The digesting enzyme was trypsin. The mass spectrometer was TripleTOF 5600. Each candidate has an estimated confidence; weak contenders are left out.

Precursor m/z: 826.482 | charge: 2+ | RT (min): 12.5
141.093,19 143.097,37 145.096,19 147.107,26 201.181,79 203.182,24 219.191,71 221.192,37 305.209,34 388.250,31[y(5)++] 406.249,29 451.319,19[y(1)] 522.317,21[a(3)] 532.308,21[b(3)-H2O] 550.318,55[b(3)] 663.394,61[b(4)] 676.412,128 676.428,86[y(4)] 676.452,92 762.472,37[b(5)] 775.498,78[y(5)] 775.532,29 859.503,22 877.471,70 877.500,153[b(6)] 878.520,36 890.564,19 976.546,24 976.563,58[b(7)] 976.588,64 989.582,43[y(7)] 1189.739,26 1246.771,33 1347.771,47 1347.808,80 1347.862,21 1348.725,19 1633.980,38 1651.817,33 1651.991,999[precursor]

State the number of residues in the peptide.
11 residues in total.

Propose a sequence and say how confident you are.
(itraq8)-TGSIVDVPAGK(itraq8) 99%

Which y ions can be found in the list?
y1, y4, y5 and y7.

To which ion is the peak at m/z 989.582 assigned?
Identity of m/z 989.582: y(7) - the last 7 residues (VDVPAGK), charge 1+.